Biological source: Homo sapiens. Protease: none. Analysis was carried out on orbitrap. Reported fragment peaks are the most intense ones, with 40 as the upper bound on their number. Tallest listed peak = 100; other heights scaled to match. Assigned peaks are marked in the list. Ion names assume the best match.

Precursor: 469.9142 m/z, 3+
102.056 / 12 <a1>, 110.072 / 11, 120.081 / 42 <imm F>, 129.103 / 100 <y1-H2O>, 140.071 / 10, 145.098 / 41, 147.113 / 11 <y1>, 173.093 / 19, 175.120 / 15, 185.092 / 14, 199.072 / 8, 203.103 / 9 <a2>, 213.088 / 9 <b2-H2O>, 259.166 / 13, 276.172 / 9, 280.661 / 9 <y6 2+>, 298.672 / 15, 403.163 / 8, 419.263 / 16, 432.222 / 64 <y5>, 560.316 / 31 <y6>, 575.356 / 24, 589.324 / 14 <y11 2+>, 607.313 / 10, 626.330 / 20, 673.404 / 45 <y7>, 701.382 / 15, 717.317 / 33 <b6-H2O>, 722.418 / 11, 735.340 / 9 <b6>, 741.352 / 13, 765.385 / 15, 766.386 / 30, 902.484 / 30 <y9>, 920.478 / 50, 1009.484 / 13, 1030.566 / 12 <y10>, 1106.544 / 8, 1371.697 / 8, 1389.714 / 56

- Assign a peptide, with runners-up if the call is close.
  ETFKNDLKGNGGK
Conf.: 0.99

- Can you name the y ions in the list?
  y1, y5, y6, y7, y9, y10 and y11.